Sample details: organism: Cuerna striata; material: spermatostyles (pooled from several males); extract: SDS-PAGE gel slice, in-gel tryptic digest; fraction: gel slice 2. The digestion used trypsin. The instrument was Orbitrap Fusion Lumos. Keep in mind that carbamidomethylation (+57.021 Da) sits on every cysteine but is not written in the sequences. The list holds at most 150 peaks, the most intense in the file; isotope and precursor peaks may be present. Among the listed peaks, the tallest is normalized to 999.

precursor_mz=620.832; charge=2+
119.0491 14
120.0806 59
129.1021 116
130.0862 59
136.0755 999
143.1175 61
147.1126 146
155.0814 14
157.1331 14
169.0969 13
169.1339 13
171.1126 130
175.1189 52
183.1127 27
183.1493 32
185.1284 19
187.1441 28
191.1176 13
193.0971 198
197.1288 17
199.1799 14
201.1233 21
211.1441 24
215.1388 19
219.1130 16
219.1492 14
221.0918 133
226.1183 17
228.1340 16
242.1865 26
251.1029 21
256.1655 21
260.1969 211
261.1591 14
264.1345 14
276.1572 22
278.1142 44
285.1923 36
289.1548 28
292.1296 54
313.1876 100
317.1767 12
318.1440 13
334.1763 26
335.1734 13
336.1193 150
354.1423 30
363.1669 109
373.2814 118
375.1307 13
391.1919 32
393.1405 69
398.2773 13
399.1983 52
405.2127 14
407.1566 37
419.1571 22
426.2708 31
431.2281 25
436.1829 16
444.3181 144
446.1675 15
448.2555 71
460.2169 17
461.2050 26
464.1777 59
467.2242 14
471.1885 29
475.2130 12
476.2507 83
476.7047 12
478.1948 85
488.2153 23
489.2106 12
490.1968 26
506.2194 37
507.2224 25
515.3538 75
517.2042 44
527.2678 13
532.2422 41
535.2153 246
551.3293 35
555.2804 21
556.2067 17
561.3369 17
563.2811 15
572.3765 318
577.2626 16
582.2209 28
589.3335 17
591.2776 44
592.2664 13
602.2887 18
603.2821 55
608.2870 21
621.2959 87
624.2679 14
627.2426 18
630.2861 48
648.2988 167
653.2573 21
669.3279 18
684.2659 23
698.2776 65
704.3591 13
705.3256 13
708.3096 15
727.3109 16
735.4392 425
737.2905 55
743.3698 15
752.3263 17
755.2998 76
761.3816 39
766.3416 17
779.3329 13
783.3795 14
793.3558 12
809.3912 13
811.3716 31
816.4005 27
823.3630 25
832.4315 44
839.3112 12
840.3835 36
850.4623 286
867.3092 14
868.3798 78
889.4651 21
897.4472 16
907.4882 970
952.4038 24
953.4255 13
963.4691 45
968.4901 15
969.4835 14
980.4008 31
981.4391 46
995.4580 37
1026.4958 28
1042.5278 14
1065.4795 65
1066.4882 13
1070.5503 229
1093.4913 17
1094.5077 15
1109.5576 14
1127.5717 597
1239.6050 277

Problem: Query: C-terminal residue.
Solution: Lysine, i.e. K.

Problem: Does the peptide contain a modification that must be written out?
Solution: No.

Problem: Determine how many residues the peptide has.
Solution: Residues: 12.

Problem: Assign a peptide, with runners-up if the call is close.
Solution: LGYGDYGAAILK [99%]

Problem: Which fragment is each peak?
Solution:
129.1021  y1-H2O
130.0862  y1-NH3
136.0755  imm(Y)
143.1175  a2
147.1126  y1
157.1331  AI-CO internal
171.1126  b2
185.1284  AI internal
193.0971  GY-CO internal
221.0918  GY internal
242.1865  y2-H2O
256.1655  AAI internal
260.1969  y2
278.1142  GYG internal
292.1296  YGA internal
313.1876  GAAI internal
334.1763  b3
336.1193  YGD internal
363.1669  YGAA internal
373.2814  y3
393.1405  GYGD internal
407.1566  DYGA internal
444.3181  y4
488.2153  b5-H2O
506.2194  b5
507.2224  b5 M+1
515.3538  y5
527.2678  y10-NH3^2+
555.2804  y11-H2O^2+
572.3765  y6
735.4392  y7
779.3329  b8-H2O
840.3835  a9
850.4623  y8
868.3798  b9
907.4882  y9
1070.5503  y10
1109.5576  y11-H2O
1127.5717  y11

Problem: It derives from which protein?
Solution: Peptidase S1 domain-containing protein (g.28716, A0A1B6EWN7, Cuerna arida), residues 145 to 156.

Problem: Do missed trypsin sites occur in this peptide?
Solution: No site was missed.